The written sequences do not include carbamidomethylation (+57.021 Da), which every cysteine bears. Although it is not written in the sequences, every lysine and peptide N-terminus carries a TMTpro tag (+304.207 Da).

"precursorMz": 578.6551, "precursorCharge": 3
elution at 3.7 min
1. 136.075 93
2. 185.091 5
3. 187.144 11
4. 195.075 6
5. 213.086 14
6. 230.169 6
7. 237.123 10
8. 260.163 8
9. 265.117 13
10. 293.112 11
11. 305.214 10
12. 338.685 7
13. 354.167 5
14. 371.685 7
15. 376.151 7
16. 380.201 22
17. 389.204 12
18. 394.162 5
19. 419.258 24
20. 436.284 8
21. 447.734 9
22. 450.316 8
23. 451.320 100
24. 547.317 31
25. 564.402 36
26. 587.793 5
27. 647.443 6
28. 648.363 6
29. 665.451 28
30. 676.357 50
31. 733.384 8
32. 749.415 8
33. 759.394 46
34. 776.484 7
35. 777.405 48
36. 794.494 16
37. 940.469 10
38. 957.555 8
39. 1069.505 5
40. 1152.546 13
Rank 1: NQETYETLK
Confidence: firm
Modifications: only the fixed ones
Calculated monoisotopic mass: 1732.9493 Da
Precursor mass error: -3.3 ppm
Backbone bonds with an ion: 8 of 8
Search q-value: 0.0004
Organism: Homo sapiens
Order not shown by the fragments: none
Labelled peaks:
451.32  y1
136.08  Y immonium
676.36  b3
777.41  b4
759.39  b4-H2O
564.40  y2
547.32  b2
665.45  y3
419.26  b1
794.49  y4
265.12  int(TY)
1152.55  b7-H2O
293.11  int(YE)
237.12  int(TY-CO)
305.21  cleaved tag
940.47  b5
749.42  a4
957.56  y5
776.48  y4-H2O
376.15  int(ETY-H2O)
647.44  y3-H2O
648.36  a3
394.16  int(ETY)
1069.51  b6

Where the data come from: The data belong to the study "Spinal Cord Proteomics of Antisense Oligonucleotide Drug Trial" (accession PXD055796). The sample was taken from Homo sapiens. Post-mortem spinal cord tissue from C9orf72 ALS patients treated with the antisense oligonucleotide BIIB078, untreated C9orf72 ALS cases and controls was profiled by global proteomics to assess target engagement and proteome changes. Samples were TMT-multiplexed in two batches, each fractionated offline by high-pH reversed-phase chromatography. Sample conditions: run type: fraction series; material: spinal cord tissue; extract: high-pH reversed-phase peptide fraction; fraction: 62. enzyme=trypsin. Fragmentation by HCD; spectra measured on Orbitrap Astral.